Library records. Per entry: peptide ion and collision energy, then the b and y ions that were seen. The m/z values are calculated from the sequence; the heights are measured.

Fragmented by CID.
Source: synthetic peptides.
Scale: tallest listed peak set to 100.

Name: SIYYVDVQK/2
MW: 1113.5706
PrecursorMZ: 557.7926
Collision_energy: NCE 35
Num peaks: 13
201.1234 18 b2
364.1867 12 b3
374.2398 3 y3
457.7346 53 y7++
489.2667 14 y4
527.2500 8 b4
588.3351 21 y5
626.3184 6 b5
741.3454 2 b6
751.3985 30 y6
840.4138 1 b7
914.4618 100 y7
968.4724 3 b8

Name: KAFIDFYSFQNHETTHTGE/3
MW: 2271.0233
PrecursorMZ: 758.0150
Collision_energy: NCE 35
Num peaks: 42
230.6496 2 b4++
306.1296 9 y3
347.2078 3 b3
443.1885 8 y4
456.1963 4 y8++
460.2918 9 b4
513.2178 3 y9++
544.2361 5 y5
560.2791 2 b9++
575.3188 15 b5
577.2471 3 y10++
624.3084 3 b10++
645.2839 15 y6
650.7812 21 y11++
681.3299 9 b11++
694.2973 17 y12++
722.3872 9 b6
749.8593 8 b12++
774.3264 11 y7
775.8290 10 y13++
814.3806 19 b13++
849.3632 46 y14++
864.9045 12 b14++
885.4505 8 b7
906.8766 80 y15++
911.3854 11 y8
915.4283 20 b15++
963.4186 41 y16++
972.4825 9 b8
983.9578 60 b16++
1025.4282 11 y9
1034.4816 3 b17++
1036.9529 78 y17++
1062.9923 13 b18++
1072.4714 100 y18++
1119.5509 7 b9
1153.4868 4 y10
1247.6095 5 b10
1300.5553 4 y11
1361.6525 3 b11
1387.5873 5 y12
1550.6506 1 y13

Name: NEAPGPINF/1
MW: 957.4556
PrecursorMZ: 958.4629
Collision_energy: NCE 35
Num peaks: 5
490.2660 3 y4
644.3402 100 y6
679.3409 4 b7
715.3774 17 y7
793.3839 4 b8

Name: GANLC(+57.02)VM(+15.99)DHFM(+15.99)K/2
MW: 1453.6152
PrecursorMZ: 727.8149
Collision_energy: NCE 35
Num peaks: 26
243.1088 7 b3
294.1482 5 y2
356.1928 9 b4
441.2166 14 y3
470.2068 1 y7++
507.7102 2 b9++
516.2235 6 b5
550.2221 5 y8++
578.2755 21 y4
581.2444 1 b10++
606.7642 20 y9++
615.2919 10 b6
654.7621 17 b11++
663.7856 100 y10++
693.3025 15 y5
699.3041 27 y11++
762.3273 3 b7
840.3379 26 y6
877.3542 9 b8
939.4063 24 y7
1014.4131 15 b9
1099.4369 41 y8
1161.4816 14 b10
1212.5210 4 y9
1308.5170 9 b11
1326.5640 2 y10

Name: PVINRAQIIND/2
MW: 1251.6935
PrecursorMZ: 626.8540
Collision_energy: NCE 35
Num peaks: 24
197.1284 3 b2
248.0877 10 y2
310.2125 10 b3
326.2005 3 b6++
361.1718 10 y3
390.2298 6 b7++
415.2299 1 y7++
424.2554 3 b4
446.7718 14 b8++
472.2514 7 y8++
474.2558 6 y4
503.3138 34 b9++
528.7935 17 y9++
560.3353 100 b10++
578.3276 9 y10++
580.3566 6 b5
602.3144 3 y5
651.3937 4 b6
779.4523 7 b7
829.4526 1 y7
892.5363 29 b8
943.4955 20 y8
1005.6204 24 b9
1155.6481 1 y10

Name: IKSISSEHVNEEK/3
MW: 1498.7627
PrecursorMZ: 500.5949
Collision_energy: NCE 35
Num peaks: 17
242.1863 5 b2
276.1554 6 y2
378.1878 2 y6++
442.3024 3 b4
442.7090 1 y7++
486.2251 2 y8++
491.2718 3 b9++
519.2409 3 y4
529.7411 9 y9++
586.2831 4 y10++
612.8146 16 b11++
618.3093 3 y5
629.7991 100 y11++
677.3359 4 b12++
693.8466 13 y12++
755.3682 2 y6
1058.4749 2 y9

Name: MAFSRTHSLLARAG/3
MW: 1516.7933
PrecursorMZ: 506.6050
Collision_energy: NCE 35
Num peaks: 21
203.0849 19 b2
344.2110 1 y7++
350.1533 4 b3
374.2146 14 y4
412.7405 3 y8++
416.2001 30 b7++
437.1853 4 b4
459.7162 20 b8++
463.2643 12 y9++
487.2987 35 y5
516.2582 9 b9++
541.3149 6 y10++
572.8002 10 b10++
584.8309 19 y11++
593.2864 2 b5
600.3828 17 y6
658.3651 95 y12++
686.3693 6 b12++
687.4148 24 y7
694.3341 100 b6
831.3930 4 b7

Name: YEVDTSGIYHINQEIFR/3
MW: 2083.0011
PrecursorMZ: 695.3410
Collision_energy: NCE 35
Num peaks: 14
293.1132 12 b2
392.1816 2 b3
507.2086 1 b4
528.7829 2 y8++
608.2562 1 b5
610.3146 4 y9++
666.8566 2 y10++
738.8834 11 y12++
789.4072 12 y13++
806.4155 2 y6
846.9207 38 y14++
896.4548 100 y15++
919.4996 2 y7
960.9761 6 y16++

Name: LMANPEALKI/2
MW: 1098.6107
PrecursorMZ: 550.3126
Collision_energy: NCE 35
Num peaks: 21
245.1318 30 b2
260.1969 55 y2
287.1840 2 y5++
316.1689 9 b3
373.2809 5 y3
392.7318 2 y7++
428.2504 4 y8++
430.2119 22 b4
444.3181 6 y4
484.7653 20 b9++
493.7706 9 y9++
527.2646 5 b5
573.3607 1 y5
656.3073 3 b6
670.4134 45 y6
727.3444 7 b7
784.4564 23 y7
840.4284 80 b8
855.4935 100 y8
968.5234 8 b9
986.5339 5 y9

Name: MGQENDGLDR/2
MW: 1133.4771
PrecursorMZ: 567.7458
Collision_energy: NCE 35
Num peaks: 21
175.1190 18 y1
189.0692 4 b2
288.1428 2 y5++
290.1459 31 y2
317.1278 19 b3
345.1643 2 y6++
403.2299 13 y3
409.6856 26 y7++
446.1704 34 b4
460.2514 80 y4
473.7149 61 y8++
502.2256 48 y9++
575.2784 28 y5
675.2403 25 b6
689.3213 94 y6
732.2617 9 b7
818.3639 100 y7
845.3458 8 b8
946.4225 11 y8
960.3727 18 b9
1003.4439 45 y9

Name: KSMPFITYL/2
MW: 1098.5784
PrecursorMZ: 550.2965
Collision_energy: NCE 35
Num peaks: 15
295.1652 33 y2
296.1516 4 b5++
347.1747 25 b3
396.2129 61 y3
403.2175 3 b7++
444.2275 2 b4
484.7491 25 b8++
509.2970 9 y4
591.2960 9 b5
656.3654 2 y5
704.3800 100 b6
753.4182 35 y6
805.4277 51 b7
884.4586 2 y7
968.4910 45 b8

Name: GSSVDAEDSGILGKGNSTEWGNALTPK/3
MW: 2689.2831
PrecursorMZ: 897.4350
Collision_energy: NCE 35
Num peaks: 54
322.1923 1 y6++
331.1612 2 b4
345.2133 17 y3
443.7427 1 y8++
446.1881 4 b5
458.2973 7 y4
508.2640 2 y9++
517.2253 2 b6
529.3344 4 y5
558.7878 4 y10++
602.3038 4 y11++
643.3774 9 y6
646.2679 8 b7
658.8201 3 b14++
659.3253 4 y12++
687.3308 2 b15++
687.8361 9 y13++
700.3988 30 y7
744.3522 12 b16++
751.8835 6 y14++
761.2948 10 b8
780.3943 65 y15++
787.8683 14 b17++
836.9363 49 y16++
838.3921 20 b18++
848.3268 14 b9
886.4781 68 y8
905.3483 5 b10
921.9891 12 y18++
965.5051 31 y19++
995.9531 9 b20++
1015.5208 25 y9
1018.4324 14 b11
1023.0186 49 y20++
1024.4637 12 b21++
1081.4852 9 b22++
1087.5398 49 y21++
1116.5684 21 y10
1123.0583 49 y22++
1131.5165 27 b12
1173.5459 68 b24++
1180.5719 100 y23++
1188.5378 6 b13
1203.6005 10 y11
1224.0697 56 b25++
1230.1061 9 y24++
1272.5961 5 b26++
1273.6221 7 y25++
1316.6328 5 b14
1317.6433 5 y12
1373.6543 2 b15
1374.6648 7 y13
1487.6973 2 b16
1574.7292 2 b17